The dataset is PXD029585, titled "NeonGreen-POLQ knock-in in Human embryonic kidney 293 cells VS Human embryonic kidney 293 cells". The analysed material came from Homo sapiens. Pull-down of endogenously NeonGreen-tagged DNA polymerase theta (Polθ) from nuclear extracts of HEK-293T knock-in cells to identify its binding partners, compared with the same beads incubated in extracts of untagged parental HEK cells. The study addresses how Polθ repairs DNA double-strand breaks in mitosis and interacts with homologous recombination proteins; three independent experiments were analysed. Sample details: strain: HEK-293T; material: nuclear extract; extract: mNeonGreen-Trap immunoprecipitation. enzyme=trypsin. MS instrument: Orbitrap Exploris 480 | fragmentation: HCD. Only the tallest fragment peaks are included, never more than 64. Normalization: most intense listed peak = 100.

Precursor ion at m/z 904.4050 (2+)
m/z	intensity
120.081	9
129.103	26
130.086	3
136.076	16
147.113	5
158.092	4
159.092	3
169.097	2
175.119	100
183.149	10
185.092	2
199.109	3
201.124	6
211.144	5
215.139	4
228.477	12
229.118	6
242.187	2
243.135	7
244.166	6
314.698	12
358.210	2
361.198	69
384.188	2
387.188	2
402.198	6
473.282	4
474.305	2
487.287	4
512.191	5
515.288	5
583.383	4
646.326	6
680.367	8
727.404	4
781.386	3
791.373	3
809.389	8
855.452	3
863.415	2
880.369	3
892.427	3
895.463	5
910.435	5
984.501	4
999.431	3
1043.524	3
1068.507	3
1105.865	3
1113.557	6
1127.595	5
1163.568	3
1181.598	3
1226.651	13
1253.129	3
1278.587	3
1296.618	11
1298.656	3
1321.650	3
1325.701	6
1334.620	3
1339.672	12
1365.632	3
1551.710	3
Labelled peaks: {"175.12": "y1 +R", "361.20": "y2 +W", "512.19": "y3 +C(+47.98)", "999.43": "y8", "402.20": "b4", "515.29": "b5 +I", "646.33": "b6 +M", "809.39": "b7 +Y", "910.44": "b8 +T", "1068.51": "b10 +GT", "1181.60": "b11 +L", "1296.62": "b12 +D", "158.09": "y1-NH3", "880.37": "y7-H2O", "169.10": "b2-NH3", "384.19": "b4-H2O", "791.37": "b7-H2O", "892.43": "b8-H2O", "1163.57": "b11-H2O", "1278.59": "b12-H2O", "487.29": "a5", "201.12": "int(DI-CO)", "215.14": "int(TL)", "229.12": "int(DI)", "387.19": "int(GTDI)", "136.08": "immonium Y", "159.09": "immonium W"}
First choice: KGTDIMYTGTLDC(+47.98)WR (confidence 0.90)
Mods: trioxidation on C13
Chemical formula: C76H118N20O27S2
Calculated mass: 1806.7917 Da
Bond coverage: 10 of 14
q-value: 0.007
Protein match: ADP/ATP translocase 2 (SLC25A5, P05141)
Location: 245-259
Observed mass: 1806.795 Da